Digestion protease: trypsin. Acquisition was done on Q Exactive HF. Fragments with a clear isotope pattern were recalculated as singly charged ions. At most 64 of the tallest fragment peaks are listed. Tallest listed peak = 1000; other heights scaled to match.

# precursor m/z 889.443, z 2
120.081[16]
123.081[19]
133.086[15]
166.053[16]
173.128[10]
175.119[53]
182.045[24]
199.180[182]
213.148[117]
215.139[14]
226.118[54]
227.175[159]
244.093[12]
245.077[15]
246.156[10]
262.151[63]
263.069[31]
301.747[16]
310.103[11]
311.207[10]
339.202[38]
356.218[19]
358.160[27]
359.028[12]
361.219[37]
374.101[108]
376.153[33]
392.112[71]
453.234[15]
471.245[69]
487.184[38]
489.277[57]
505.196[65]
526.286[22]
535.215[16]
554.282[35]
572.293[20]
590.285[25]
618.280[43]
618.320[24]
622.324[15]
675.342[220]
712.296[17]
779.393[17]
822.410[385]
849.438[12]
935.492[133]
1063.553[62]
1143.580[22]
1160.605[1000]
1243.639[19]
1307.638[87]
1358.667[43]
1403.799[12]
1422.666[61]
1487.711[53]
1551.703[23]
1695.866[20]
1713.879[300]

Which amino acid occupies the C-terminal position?
Arginine, R.

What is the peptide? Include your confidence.
* LLEDM[+15.9949]PQIFGEQVSR, 99%

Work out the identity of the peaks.
- y1, 175.119
- y2, 262.151
- y3, 361.219
- y4, 489.277
- y5, 618.320
- y6, 675.342
- y7, 822.410
- y8, 935.492
- y9, 1063.553
- y10, 1160.605
- y11, 1307.638
- y12, 1422.666
- y13, 1551.703
- b2, 227.175
- b3, 356.218
- b4, 471.245
- b5, 618.280
- y10-NH3, 1143.580
- y10-NH3^2, 572.293
- y11-CH4SO, 1243.639
- y12-CH4SO, 1358.667
- y13-CH4SO, 1487.711
- b4-H2O, 453.234
- b5-CH4SO, 554.282
- b7-CH4SO, 779.393
- a2, 199.180
- a5, 590.285
- int PQ, 226.118
- int ED, 245.077
- int DM[+15.9949], 263.069
- int PQI, 339.202
- int LED, 358.160
- int EDM[+15.9949]-H2O, 374.101
- int EDM[+15.9949], 392.112
- int LEDM[+15.9949], 505.196
- imm(F), 120.081